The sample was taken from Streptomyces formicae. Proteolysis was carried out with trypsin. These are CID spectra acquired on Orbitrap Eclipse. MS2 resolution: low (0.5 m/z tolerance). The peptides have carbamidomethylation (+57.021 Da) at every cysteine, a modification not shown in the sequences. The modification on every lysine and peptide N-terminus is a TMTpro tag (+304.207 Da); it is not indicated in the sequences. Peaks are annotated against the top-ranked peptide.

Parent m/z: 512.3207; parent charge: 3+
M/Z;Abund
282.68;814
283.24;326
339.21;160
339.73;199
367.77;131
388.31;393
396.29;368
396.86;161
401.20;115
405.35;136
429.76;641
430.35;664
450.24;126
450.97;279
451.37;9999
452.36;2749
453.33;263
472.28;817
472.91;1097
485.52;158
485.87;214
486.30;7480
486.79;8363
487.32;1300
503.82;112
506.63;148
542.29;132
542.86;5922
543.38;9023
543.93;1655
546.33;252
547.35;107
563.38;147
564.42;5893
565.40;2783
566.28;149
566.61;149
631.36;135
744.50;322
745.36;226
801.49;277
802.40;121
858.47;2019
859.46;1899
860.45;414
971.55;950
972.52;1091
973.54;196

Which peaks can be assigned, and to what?
282.68 -> y2++, 396.29 -> y5++, 429.76 -> b5++, 451.37 -> y1+, 452.36 -> y1+ isotope, 486.30 -> b6++, 542.86 -> b7++, 546.33 -> y2-H2O+, 547.35 -> y2-H2O+ isotope, 564.42 -> y2+, 565.40 -> y2+ isotope, 744.50 -> b3+, 801.49 -> b4+, 802.40 -> b4+ isotope, 858.47 -> b5+, 971.55 -> b6+

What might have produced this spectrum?
YYIGGILK (prob. 99%)

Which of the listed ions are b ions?
b3, b4, b5, b6 and b7.

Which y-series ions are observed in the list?
y1, y2 and y5.

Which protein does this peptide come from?
Glutamine synthetase (KY5_2186, A0A291Q6Z0), residues 296 to 303; number of other genes with the same peptide: 1.